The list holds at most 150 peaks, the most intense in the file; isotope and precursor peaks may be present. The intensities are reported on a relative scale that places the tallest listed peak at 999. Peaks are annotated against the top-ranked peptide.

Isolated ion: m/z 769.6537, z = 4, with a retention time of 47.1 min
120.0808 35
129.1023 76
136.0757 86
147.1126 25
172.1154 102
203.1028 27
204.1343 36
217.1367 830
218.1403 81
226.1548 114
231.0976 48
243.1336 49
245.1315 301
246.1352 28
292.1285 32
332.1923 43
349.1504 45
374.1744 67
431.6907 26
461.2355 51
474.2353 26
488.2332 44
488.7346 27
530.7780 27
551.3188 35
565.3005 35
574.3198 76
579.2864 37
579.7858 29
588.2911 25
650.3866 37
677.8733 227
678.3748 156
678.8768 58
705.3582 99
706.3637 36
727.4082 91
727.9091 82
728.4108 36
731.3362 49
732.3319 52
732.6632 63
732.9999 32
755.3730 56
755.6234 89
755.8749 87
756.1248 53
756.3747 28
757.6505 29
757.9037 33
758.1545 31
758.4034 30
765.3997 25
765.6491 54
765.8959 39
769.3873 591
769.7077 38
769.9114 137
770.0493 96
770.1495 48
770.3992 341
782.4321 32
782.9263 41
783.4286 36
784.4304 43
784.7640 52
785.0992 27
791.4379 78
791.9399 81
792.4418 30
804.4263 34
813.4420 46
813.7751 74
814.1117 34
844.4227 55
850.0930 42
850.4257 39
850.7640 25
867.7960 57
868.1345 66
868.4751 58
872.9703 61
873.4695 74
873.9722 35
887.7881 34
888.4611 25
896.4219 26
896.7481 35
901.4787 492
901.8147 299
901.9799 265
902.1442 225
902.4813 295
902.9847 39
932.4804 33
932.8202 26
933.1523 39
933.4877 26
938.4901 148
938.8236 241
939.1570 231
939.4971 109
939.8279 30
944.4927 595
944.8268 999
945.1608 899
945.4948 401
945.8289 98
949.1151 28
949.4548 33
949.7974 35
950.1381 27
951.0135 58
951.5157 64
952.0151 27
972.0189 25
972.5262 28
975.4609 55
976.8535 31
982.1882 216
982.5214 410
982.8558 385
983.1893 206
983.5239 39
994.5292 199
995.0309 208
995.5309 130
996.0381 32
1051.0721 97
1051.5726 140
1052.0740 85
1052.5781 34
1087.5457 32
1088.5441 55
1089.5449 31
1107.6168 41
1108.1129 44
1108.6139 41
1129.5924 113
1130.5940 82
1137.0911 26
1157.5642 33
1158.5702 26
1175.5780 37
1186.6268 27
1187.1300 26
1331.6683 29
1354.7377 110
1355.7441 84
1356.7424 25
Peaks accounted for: 147.1126 -> y_1, 204.1343 -> y_2, 332.1923 -> y_3, 461.2355 -> y_4, 574.3198 -> y_5, 705.3582 -> y_6, 804.4263 -> y_7, 1129.5924 -> y_10, 565.3005 -> y_10²⁺, 1354.7377 -> y_12, 677.8733 -> y_12²⁺, 727.4082 -> y_13²⁺, 791.4379 -> y_14²⁺, 872.9703 -> y_15²⁺, 901.4787 -> y_16²⁺, 951.0135 -> y_17²⁺, 994.5292 -> y_18²⁺, 1051.0721 -> y_19²⁺, 1107.6168 -> y_20²⁺, 784.4304 -> y_21³⁺, 813.4420 -> y_22³⁺, 867.7960 -> y_23³⁺, 944.4927 -> y_25³⁺, 982.1882 -> y_26³⁺, 245.1315 -> b_2, 374.1744 -> b_3, 431.6907 -> b_7²⁺, 975.4609 -> b_8, 488.2332 -> b_8²⁺, 1088.5441 -> b_9, 1175.5780 -> b_10, 588.2911 -> b_10²⁺, 1331.6683 -> b_12, 129.1023 -> y_1-H2O, 782.4321 -> y_14-H2O²⁺, 782.9263 -> y_14-NH3²⁺, 1157.5642 -> b_10-H2O, 579.2864 -> b_10-H2O²⁺, 217.1367 -> a_2, 765.3997 -> p-NH3⁴⁺, 203.1028 -> int ET-CO, 226.1548 -> int PK, 231.0976 -> int ET, 243.1336 -> int LE, 292.1285 -> int YQ, 349.1504 -> int GYQ, 551.3188 -> int PKPEV, 650.3866 -> int PKPEVV, 136.0757 -> immonium Y, 218.1403 -> a_2 M+1, 246.1352 -> b_2 M+1, 488.7346 -> b_8²⁺ M+1, 579.7858 -> b_10-H2O²⁺ M+1, 678.3748 -> y_12²⁺ M+1, 678.8768 -> y_12²⁺ M+2, 706.3637 -> y_6 M+1, 727.9091 -> y_13²⁺ M+1, 728.4108 -> y_13²⁺ M+2, 765.6491 -> p-NH3⁴⁺ M+1, 765.8959 -> p-NH3⁴⁺ M+2, 783.4286 -> y_14-NH3²⁺ M+1, 784.7640 -> y_21³⁺ M+1, 785.0992 -> y_21³⁺ M+2, 791.9399 -> y_14²⁺ M+1, 792.4418 -> y_14²⁺ M+2, 813.7751 -> y_22³⁺ M+1, 814.1117 -> y_22³⁺ M+2, 868.1345 -> y_23³⁺ M+1, 868.4751 -> y_23³⁺ M+2, 873.4695 -> y_15²⁺ M+1, 873.9722 -> y_15²⁺ M+2, 901.9799 -> y_16²⁺ M+1, 902.4813 -> y_16²⁺ M+2, 902.9847 -> y_16²⁺ M+3, 944.8268 -> y_25³⁺ M+1, 945.1608 -> y_25³⁺ M+2, 945.4948 -> y_25³⁺ M+3, 951.5157 -> y_17²⁺ M+1, 952.0151 -> y_17²⁺ M+2, 982.5214 -> y_26³⁺ M+1, 982.8558 -> y_26³⁺ M+2, 983.1893 -> y_26³⁺ M+3, 995.0309 -> y_18²⁺ M+1, 995.5309 -> y_18²⁺ M+2, 996.0381 -> y_18²⁺ M+3, 1051.5726 -> y_19²⁺ M+1, 1052.0740 -> y_19²⁺ M+2, 1052.5781 -> y_19²⁺ M+3, 1089.5449 -> b_9 M+1, 1108.1129 -> y_20²⁺ M+1, 1108.6139 -> y_20²⁺ M+2, 1130.5940 -> y_10 M+1, 1158.5702 -> b_10-H2O M+1, 1355.7441 -> y_12 M+1, 1356.7424 -> y_12 M+2
Peptide: MLETYSHLLSVGYQVPKPEVVMLEQGK
Certainty: high
Calculated mass: 3074.5821 Da
Mass error: +1.2 ppm
Bonds covered: 23 of 26
Measured neutral mass: 3074.586 Da

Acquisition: Conditions of this sample: run type: standard. Fragmentation type: HCD. Material: synthetic peptides.